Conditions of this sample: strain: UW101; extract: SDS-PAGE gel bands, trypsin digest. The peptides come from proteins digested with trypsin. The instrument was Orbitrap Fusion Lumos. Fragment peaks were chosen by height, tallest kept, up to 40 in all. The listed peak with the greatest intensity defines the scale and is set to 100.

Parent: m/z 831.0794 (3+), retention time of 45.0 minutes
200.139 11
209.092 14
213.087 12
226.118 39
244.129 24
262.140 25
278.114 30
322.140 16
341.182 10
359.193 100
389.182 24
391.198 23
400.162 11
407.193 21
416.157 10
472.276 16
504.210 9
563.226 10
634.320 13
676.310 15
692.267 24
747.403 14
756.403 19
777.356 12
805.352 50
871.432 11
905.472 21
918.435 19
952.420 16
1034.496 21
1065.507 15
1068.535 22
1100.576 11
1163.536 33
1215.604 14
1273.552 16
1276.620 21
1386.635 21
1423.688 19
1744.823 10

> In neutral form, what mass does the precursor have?
Evaluating 3 × (m/z − 1.00728) gives 2490.216 Da.

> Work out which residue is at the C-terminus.
Lysine [K].

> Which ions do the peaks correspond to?
262.140	y(2)+
359.193	y(3)+
472.276	y(4)+
756.403	y(6)+
871.432	y(7)+
1034.496	y(8)+
1163.536	y(9)+
1276.620	y(10)+
1423.688	y(11)+
1744.823	y(14)+
244.129	b(2)+
407.193	b(3)+
634.320	b(5)+
747.403	b(6)+
905.472	b(8)+
1068.535	b(9)+
1215.604	b(10)+
341.182	y(3)-H2O+
226.118	b(2)-H2O+
389.182	b(3)-H2O+
504.210	b(4)-NH3+
213.087	internal PD
278.114	internal YN
322.140	internal SAY
391.198	internal YNL
400.162	internal DHF
416.157	internal YDH
563.226	internal YDHF

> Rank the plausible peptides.
- DKYNLISAYFIEYDHFIPDK - 99%

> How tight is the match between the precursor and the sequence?
The calculated value is m/z 831.0775, and the resulting error is +2.3 ppm.

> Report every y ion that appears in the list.
y2, y3, y4, y6, y7, y8, y9, y10, y11 and y14.

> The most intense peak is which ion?
The ion observed at m/z 359.193 is y(3)+. It represents the last 3 residues (PDK), charge 1+.